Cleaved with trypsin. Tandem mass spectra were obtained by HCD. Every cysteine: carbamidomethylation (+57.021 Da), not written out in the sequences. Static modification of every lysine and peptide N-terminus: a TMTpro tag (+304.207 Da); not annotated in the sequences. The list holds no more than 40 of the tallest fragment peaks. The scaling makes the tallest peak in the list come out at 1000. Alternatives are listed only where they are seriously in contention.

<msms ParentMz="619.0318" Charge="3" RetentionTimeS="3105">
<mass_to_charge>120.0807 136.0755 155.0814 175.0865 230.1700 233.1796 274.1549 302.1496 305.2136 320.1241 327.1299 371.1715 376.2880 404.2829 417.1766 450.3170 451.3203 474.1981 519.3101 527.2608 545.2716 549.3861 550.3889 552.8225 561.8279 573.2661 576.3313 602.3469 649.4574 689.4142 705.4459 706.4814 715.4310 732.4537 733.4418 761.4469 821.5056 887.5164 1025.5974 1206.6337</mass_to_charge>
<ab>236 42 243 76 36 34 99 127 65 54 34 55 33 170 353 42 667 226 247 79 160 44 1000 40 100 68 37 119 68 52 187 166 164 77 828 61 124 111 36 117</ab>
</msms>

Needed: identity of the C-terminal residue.
Lysine, K.

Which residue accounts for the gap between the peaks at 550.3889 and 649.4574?
With a residue mass of 99.0684, valine (V) matches the gap of 99.0685.

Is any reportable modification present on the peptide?
Yes. Modification(s): deamidation on N2.

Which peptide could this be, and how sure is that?
VN(+0.98)TIPGFDGVVK
Probability correct: 0.99

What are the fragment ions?
451.3203 (y1+); 550.3889 (y2+); 649.4574 (y3+); 706.4814 (y4+); 821.5056 (y5+); 1025.5974 (y7+); 561.8279 (y8++); 404.2829 (b1+); 519.3101 (b2+); 733.4418 (b4+); 887.5164 (b6+); 1206.6337 (b9+); 552.8225 (y8-H2O++); 602.3469 (b3-H2O+); 715.4310 (b4-H2O+); 376.2880 (a1+); 705.4459 (a4+); 155.0814 (internal PG); 302.1496 (internal PGF); 320.1241 (internal GFD); 417.1766 (internal PGFD); 474.1981 (internal PGFDG); 573.2661 (internal PGFDGV); 120.0807 (imm F); 305.2136 (whole tag)

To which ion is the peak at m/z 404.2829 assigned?
m/z 404.2829 = b1+; the first residue (V), charge 1+.

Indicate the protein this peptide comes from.
Propionyl-CoA carboxylase alpha chain, mitochondrial (Pcca, Q91ZA3), residues 185 to 196.

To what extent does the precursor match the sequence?
With a calculated m/z of 619.0322, the error comes to -0.7 ppm.